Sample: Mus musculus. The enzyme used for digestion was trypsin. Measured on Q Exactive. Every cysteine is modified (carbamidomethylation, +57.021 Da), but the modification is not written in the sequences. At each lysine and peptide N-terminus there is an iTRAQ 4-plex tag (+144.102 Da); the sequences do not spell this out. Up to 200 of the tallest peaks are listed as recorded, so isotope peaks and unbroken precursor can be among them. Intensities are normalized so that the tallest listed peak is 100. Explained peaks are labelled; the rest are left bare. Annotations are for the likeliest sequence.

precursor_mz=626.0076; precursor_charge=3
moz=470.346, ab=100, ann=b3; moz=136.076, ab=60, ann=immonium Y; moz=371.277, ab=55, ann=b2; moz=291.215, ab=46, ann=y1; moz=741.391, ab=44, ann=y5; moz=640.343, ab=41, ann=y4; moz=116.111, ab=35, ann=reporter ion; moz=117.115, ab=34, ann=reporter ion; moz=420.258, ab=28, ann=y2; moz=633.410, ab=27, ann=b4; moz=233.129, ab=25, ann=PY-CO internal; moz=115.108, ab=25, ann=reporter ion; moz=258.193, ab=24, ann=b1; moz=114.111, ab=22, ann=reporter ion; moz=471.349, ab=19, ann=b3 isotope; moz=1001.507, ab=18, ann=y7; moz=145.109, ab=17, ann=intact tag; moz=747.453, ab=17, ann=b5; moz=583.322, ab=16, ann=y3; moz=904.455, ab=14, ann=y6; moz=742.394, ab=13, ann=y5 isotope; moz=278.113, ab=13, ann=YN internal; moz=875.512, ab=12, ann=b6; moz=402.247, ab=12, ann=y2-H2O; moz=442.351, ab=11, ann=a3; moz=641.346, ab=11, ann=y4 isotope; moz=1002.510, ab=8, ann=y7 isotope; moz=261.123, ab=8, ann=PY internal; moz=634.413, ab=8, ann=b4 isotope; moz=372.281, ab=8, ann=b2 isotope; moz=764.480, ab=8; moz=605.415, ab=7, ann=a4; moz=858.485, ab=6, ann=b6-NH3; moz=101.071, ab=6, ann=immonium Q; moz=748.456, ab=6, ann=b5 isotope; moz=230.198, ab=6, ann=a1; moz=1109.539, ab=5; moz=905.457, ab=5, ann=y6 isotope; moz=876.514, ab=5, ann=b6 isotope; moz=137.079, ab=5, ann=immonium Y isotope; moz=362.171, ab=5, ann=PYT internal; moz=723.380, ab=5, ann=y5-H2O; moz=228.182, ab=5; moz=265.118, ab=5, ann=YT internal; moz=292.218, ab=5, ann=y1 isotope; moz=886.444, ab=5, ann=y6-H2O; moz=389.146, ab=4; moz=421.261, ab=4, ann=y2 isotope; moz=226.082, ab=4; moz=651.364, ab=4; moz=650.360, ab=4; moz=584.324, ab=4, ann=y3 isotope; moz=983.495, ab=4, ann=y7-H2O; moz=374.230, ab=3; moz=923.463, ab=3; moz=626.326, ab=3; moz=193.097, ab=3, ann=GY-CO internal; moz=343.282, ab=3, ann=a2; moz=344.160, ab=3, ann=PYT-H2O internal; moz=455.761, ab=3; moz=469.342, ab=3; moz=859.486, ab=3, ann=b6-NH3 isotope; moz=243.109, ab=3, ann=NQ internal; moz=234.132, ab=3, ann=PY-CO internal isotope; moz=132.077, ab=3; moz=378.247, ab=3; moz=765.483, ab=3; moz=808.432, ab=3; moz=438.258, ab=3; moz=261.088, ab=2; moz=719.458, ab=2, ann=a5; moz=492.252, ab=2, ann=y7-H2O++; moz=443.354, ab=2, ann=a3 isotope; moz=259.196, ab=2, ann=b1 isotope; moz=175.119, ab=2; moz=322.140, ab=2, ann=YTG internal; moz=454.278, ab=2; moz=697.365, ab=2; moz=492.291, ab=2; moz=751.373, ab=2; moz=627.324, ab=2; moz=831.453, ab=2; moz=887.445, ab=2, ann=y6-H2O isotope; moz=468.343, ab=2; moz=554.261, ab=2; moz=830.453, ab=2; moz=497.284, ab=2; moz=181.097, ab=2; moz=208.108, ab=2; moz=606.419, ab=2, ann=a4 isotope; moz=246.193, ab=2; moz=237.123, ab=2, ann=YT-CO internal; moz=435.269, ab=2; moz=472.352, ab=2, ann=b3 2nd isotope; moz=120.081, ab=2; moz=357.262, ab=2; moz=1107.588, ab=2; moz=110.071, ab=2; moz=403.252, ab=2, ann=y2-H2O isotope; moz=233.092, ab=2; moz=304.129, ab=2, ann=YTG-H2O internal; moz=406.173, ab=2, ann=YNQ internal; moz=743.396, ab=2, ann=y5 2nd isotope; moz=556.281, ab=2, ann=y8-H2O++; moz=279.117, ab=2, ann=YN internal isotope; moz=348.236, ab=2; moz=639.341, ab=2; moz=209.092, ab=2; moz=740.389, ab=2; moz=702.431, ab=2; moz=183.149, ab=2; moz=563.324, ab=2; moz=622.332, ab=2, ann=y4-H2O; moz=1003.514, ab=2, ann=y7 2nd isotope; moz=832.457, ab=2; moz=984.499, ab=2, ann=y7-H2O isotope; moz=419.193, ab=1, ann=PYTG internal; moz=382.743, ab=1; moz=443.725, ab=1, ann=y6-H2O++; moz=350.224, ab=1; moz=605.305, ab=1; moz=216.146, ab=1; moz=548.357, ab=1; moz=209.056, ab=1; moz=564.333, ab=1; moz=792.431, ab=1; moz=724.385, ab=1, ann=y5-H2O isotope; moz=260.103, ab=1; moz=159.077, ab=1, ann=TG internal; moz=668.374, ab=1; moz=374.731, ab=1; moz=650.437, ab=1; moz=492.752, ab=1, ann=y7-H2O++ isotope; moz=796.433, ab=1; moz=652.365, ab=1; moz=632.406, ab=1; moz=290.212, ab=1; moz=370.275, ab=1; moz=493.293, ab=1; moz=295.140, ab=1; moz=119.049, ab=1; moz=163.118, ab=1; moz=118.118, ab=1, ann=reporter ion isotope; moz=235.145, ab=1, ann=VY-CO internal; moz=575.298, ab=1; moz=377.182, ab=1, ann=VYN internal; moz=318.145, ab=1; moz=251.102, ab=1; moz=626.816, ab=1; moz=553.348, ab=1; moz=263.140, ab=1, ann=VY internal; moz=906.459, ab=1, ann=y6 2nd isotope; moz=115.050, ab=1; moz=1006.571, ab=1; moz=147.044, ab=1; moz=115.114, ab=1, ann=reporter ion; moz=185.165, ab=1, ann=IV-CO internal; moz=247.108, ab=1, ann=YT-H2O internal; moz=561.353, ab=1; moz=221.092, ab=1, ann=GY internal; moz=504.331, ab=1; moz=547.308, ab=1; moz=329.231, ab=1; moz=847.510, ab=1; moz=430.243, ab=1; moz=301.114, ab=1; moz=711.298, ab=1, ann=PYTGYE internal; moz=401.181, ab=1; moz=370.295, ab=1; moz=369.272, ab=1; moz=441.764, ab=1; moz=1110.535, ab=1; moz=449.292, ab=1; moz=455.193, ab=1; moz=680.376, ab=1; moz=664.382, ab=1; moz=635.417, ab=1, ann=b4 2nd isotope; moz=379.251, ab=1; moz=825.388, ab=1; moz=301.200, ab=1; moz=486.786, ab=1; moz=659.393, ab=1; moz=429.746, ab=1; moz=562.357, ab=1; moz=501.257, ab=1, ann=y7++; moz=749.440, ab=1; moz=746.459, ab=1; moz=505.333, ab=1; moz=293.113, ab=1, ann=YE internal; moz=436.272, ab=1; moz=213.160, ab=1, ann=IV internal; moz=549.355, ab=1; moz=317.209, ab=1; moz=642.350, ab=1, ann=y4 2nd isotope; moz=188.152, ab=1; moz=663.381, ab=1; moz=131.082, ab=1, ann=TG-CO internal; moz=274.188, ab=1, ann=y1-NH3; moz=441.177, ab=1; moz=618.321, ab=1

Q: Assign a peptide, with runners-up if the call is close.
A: IIVYNQPYTGYEK - 0.99

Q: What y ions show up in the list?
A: y1, y2, y3, y4, y5, y6 and y7.